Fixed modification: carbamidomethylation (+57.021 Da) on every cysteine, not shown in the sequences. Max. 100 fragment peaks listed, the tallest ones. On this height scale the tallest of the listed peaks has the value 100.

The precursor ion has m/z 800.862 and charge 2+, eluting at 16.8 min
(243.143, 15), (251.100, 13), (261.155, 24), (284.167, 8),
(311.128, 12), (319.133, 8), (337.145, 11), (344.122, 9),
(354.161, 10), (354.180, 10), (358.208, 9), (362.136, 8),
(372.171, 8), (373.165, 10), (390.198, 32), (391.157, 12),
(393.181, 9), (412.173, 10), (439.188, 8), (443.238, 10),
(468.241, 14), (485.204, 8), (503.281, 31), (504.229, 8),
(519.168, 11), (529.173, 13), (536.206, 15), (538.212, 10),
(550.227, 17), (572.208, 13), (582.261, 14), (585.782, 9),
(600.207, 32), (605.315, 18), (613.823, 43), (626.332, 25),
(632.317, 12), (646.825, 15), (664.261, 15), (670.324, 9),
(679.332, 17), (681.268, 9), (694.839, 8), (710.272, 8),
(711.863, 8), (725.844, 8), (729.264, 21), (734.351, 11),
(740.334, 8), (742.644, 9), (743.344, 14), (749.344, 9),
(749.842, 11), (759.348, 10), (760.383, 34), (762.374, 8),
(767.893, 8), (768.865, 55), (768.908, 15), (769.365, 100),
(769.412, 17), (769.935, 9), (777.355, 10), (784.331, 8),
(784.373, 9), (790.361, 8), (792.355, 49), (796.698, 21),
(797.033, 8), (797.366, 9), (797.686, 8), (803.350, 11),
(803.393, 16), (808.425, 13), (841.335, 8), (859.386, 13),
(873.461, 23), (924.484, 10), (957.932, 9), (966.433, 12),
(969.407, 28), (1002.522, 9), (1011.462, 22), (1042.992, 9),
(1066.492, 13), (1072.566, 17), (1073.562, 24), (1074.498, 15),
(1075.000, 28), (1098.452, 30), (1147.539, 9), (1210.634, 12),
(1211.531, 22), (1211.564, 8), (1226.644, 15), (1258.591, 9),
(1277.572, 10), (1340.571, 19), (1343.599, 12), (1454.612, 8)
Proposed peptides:
1) DEM[Oxidation]HAQLQELENK, firm
Mods: oxidation on M3; Calculated monoisotopic mass: 1599.7199 Da; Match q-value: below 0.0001; Measured neutral mass: 1599.709 Da; Order not fixed by the main ion series: E2-M3
Matched peaks: y_2-H2O = 243.143; y_2 = 261.155; y_3-NH3 = 373.165; y_3 = 390.198; b_7-H2O^2 = 412.173; b_8^2 = 485.204; y_4 = 503.281; b_4 = 529.173; b_5-CH4SO = 536.206; a_5 = 572.208; b_5 = 600.207; y_10^2 = 605.315; y_5 = 632.317; y_11-NH3^2 = 670.324; y_12-H2O^2 = 734.351; y_12^2 = 743.344; y_6 = 760.383; prec-CH4SO^2 = 768.865; prec-CH4SO^2+i = 769.365; b_7-CH4SO = 777.355; prec-NH3^2 = 792.355; b_7 = 841.335; y_7 = 873.461; b_8 = 969.407; y_9 = 1072.566; b_9 = 1098.452; b_10-CH4SO = 1147.539; b_10 = 1211.531; b_11 = 1340.571; b_12 = 1454.612

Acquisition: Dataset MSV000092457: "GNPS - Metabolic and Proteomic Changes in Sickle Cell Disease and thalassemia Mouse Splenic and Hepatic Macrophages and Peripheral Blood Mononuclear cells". The sample was taken from Mus musculus. Sample conditions: material: spleen macrophages; health: beta-thalassemia; genotype: Hbbth3/+ (heterozygous beta1/beta2 globin deletion). The proteins had been digested by trypsin. Data were collected on timsTOF Pro 2.